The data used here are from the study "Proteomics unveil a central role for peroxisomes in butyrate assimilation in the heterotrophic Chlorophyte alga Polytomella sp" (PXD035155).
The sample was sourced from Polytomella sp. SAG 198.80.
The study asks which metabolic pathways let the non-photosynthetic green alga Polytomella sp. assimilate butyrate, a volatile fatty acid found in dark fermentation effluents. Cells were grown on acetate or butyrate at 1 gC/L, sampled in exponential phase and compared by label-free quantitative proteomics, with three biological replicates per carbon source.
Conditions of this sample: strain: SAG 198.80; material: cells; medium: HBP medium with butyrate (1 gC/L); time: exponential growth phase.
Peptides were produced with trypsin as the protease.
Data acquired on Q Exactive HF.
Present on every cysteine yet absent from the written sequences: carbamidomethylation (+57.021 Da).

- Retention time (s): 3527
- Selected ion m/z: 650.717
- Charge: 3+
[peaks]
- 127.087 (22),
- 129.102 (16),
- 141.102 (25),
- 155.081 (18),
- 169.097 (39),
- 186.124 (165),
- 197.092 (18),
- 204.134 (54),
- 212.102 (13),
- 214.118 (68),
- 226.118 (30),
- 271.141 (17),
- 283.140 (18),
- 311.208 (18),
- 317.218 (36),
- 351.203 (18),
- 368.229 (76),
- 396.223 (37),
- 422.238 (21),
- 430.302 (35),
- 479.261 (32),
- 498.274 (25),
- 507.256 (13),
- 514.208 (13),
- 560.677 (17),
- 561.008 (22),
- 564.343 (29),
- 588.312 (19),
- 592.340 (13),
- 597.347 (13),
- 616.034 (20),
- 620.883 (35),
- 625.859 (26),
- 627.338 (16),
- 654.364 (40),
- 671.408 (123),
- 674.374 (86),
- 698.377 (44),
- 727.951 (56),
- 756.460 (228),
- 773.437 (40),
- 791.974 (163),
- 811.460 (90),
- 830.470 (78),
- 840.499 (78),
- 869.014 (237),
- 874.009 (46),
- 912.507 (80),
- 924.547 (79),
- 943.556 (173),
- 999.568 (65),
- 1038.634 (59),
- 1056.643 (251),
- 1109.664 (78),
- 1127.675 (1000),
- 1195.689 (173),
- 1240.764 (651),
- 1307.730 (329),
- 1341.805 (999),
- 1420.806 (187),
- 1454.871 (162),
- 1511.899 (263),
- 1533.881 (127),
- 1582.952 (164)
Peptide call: NVGPAGLTIAIIREDLIGK (confidence 0.99)
Chemical formula: C87H152N24O26
Theoretical neutral mass: 1949.1310 Da
Bond coverage: 15 of 18
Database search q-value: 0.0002
Observed mass: 1949.129 Da
Peaks accounted for: internal GP-CO (127.087), y1-H2O+ (129.102), internal PA-CO (141.102), internal GP (155.081), internal PA (169.097), a2+ (186.124), b2-NH3+ (197.092), y2+ (204.134), b2+ (214.118), internal GPA (226.118), b3+ (271.141), internal GPAG (283.140), y3+ (317.218), y4+ (430.302), y10++ (564.343), y11++ (620.883), y12++ (671.408), y6+ (674.374), y13++ (727.951), y14++ (756.460), y15++ (791.974), y7+ (830.470), y16++ (840.499), y17++ (869.014), b17++ (874.009), y8+ (943.556), y9-H2O+ (1038.634), y9+ (1056.643), y10-H2O+ (1109.664), y10+ (1127.675), y11+ (1240.764), y12+ (1341.805), y14+ (1511.899), y15+ (1582.952)